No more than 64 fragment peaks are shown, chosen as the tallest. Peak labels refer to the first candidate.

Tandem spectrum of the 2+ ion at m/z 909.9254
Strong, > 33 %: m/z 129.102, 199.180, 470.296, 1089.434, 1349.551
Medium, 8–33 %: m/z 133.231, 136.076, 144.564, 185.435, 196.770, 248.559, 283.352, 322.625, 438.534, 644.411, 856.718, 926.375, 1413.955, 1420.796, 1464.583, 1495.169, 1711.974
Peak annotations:
- 129.102: y1-H2O
- 136.076: Imm-Y
- 199.180: a2
- 470.296: b4
- 926.375: y8
- 1089.434: y9
- 1349.551: y11
- 1464.583: y12
Proposed peptide: IIKDPYYGSDEDFEK (0.90)
Chemical formula: C83H119N17O29
Theoretical neutral mass: 1817.8360 Da
Precursor mass error: +0.2 ppm
Share of listed intensity explained: 54%
Bond coverage: 4 of 14
From protein: Low molecular weight phosphotyrosine protein phosphatase (acp1, A0A8C4GS13)
Organism: Dicentrarchus labrax
Order not fixed by the main ion series: I1-K3, P5-Y6, G8-K15

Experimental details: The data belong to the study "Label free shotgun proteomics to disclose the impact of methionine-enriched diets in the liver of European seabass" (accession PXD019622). Organism(s): Dicentrarchus labrax. The sample: material: liver; time: 85 days of feeding. Digestion: trypsin. Spectra from Q Exactive.